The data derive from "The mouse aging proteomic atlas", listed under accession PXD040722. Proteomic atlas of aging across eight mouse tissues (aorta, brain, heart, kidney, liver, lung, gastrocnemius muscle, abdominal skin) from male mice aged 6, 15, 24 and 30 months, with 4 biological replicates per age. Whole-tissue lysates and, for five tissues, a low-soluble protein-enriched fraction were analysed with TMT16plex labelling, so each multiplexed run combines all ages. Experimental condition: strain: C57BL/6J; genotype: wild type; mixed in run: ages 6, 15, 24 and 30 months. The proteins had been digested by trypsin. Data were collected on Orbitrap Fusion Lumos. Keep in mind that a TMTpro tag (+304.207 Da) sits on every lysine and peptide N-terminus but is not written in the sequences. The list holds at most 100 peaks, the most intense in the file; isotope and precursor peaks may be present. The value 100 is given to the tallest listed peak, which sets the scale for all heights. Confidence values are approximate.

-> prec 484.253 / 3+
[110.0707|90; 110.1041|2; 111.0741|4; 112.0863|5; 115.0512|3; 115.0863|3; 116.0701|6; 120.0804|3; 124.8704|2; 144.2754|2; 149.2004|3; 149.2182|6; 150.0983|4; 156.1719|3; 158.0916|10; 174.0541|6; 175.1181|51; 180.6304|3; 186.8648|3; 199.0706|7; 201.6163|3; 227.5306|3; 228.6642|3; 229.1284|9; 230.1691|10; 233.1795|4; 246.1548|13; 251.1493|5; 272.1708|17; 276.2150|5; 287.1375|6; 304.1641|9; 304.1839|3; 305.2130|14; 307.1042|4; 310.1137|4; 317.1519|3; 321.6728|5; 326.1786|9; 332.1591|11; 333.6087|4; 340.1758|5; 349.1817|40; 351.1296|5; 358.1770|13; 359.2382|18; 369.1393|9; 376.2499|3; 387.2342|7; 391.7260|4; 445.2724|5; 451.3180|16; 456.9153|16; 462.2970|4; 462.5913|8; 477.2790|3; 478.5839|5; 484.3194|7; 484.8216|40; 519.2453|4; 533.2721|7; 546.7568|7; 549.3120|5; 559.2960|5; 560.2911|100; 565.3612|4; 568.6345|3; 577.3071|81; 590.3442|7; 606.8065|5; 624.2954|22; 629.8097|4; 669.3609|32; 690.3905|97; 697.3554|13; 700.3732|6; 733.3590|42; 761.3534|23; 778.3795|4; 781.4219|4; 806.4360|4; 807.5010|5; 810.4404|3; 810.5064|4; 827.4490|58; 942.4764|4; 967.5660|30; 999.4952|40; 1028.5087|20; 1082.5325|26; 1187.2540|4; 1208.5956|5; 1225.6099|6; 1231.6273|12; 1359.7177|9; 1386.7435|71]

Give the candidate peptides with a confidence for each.
M[Oxidation]GDHLW[Dioxidation]IAR - 0.90

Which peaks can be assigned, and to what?
110.0707 → H immonium
111.0741 → H immonium isotope
112.0863 → R-NH3 immonium
158.0916 → y1-NH3+
175.1181 → y1+
229.1284 → y2-NH3+
246.1548 → y2+
251.1493 → internal-HL
304.1641 → internal-LW[Dioxidation]-CO
305.2130 → cleaved tag
310.1137 → internal-GDH
332.1591 → internal-LW[Dioxidation]
359.2382 → y3+
445.2724 → b2-CH4SO+
546.7568 → b6++
559.2960 → y4-H2O+
577.3071 → y4+
624.2954 → b3+
629.8097 → b8-H2O++
690.3905 → y5+
697.3554 → b4-CH4SO+
733.3590 → a4+
761.3534 → b4+
810.4404 → b5-CH4SO+
827.4490 → y6+
942.4764 → y7+
999.4952 → y8+
1028.5087 → b6-CH4SO+

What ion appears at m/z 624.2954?
The peak at m/z 624.2954 comes from b3+, that is, the first 3 residues (MGD), charge 1+.